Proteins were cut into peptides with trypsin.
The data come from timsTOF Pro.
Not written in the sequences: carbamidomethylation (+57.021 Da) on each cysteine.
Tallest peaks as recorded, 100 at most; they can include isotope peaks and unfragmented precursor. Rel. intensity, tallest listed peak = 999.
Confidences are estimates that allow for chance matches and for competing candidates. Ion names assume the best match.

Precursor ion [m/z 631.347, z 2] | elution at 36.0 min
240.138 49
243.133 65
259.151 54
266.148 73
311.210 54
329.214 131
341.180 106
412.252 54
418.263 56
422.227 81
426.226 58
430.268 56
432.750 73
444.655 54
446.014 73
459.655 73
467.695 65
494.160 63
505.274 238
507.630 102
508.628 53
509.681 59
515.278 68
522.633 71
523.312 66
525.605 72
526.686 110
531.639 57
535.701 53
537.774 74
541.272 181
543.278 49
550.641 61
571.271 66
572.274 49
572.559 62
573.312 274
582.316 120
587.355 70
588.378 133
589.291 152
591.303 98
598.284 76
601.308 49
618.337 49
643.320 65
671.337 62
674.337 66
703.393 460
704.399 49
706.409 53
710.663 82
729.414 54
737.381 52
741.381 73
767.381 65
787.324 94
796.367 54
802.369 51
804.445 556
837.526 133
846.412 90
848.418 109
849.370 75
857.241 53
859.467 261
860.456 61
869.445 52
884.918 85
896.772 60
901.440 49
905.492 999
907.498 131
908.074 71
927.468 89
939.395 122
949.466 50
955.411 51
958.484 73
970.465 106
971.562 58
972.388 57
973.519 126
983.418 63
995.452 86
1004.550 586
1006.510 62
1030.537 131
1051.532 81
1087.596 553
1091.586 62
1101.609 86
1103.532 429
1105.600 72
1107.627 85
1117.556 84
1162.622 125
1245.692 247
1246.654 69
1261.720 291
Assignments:
y4 418.263
y6 588.378
y7 703.393
y8 804.445
y9 905.492
y10 1004.550
y11 1105.600
y12 1162.622
b7 674.337
y11-H2O 1087.596
y12-NH3^2+ 573.312
b3-H2O 240.138
b10-H2O 927.468
y7 isotope 704.399
Ranking:
#1 VGTVTTDVATAVK - 99%
PTMs: none; Chemical formula: C54H96N14O20; Calculated monoisotopic mass: 1260.6925 Da; Explained intensity: 35%; Bonds covered: 8 of 12; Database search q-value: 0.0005; Precursor neutral mass: 1260.679 Da; Stretches of unproven order: V8-A9, T10-K13